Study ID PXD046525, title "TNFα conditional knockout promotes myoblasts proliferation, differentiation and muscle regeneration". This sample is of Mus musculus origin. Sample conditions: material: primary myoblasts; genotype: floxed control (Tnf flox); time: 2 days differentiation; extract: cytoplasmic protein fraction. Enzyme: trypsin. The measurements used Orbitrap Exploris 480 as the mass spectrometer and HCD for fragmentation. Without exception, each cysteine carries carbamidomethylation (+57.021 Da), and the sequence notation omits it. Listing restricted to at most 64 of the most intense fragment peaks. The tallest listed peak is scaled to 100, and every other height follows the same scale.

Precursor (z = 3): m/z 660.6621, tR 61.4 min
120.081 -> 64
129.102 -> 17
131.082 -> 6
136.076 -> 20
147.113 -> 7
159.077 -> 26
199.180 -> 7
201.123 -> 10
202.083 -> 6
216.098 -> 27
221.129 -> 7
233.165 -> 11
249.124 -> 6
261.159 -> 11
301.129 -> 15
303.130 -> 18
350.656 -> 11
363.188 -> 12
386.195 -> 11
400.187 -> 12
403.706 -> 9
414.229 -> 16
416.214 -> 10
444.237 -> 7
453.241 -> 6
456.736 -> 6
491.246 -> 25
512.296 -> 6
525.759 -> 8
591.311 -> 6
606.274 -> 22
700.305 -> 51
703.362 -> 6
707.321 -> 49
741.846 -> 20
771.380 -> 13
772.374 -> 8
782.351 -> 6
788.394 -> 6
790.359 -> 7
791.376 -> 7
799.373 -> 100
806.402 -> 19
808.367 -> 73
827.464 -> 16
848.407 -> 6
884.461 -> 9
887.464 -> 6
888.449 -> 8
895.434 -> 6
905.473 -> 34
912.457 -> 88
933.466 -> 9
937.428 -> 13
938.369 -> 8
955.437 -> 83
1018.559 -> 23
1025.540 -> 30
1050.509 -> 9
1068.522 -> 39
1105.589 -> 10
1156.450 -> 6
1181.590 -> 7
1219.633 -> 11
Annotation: 147.113 = y1, 363.188 = y3, 491.246 = y5, 606.274 = y6, 707.321 = y7, 808.367 = y8, 955.437 = y9, 1068.522 = y10, 591.311 = y11^2, 301.129 = b2, 700.305 = b6, 350.656 = b6^2, 799.373 = b7, 400.187 = b7^2, 912.457 = b8, 456.736 = b8^2, 1025.540 = b9, 129.102 = y1-H2O, 416.214 = y4-H2O, 790.359 = y8-H2O, 937.428 = y9-H2O, 1050.509 = y10-H2O, 525.759 = y10-H2O^2, 782.351 = b7-NH3, 895.434 = b8-NH3, 771.380 = a7, 884.461 = a8, 131.082 = int(AS-CO), 159.077 = int(AS), 216.098 = int(GAS), 221.129 = int(FT-CO), 233.165 = int(LF-CO), 249.124 = int(FT), 261.159 = int(LF), 120.081 = imm. F, 136.076 = imm. Y
Leading candidate: YHLGNDVILFTTDGASEK [99%]
Modified residues: none | Mass error: +0.4 ppm | Share of listed intensity explained: 75% | Cleavages seen: 11 of 17 | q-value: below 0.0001 | Order not fixed by the main ion series: Y1-H2, L3-D6, G14-A15, S16-E17